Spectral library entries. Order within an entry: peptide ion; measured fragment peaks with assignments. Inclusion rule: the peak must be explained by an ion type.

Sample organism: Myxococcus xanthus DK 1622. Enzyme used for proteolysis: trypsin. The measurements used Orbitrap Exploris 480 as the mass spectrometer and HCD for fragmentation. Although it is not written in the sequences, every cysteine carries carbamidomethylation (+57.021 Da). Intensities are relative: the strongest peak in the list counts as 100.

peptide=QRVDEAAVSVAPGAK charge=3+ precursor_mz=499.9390
275.173   4% <y3>
314.655   4% <b5^2+>
341.170   4% <b6-18^2+>
350.174   15% <b6^2+>
354.216   5% <y4-18>
364.720   4% <y8^2+>
372.225   70% <y4>
385.694   12% <b7^2+>
443.261   40% <y5>
469.739   5% <b9-18^2+>
478.743   4% <b9^2+>
542.333   24% <y6>
611.357   4% <y7-18>
628.305   23% <b5>
629.364   88% <y7>
671.344   6% <a6>
699.342   48% <b6>
728.431   21% <y8>
742.384   17% <a7>
752.376   4% <b7-18>
753.355   6% <b7-17>
770.379   100% <b7>
799.471   4% <y9>
841.452   5% <a8>
869.447   10% <b8>
938.467   6% <b9-18>
956.480   4% <b9>
Assignment confidence: almost certain, 99%

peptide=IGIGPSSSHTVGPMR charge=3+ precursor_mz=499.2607
460.232   20% <y4>
486.238   9% <y9^2+>
559.300   11% <y5>
569.278   9% <y11-18^2+>
578.282   38% <y11^2+>
597.788   18% <y12-18^2+>
606.793   100% <y12^2+>
660.350   15% <y6>
663.335   15% <y13^2+>
691.847   41% <y14^2+>
797.409   11% <y7>
884.449   9% <y8>
Assignment confidence: almost certain, 99%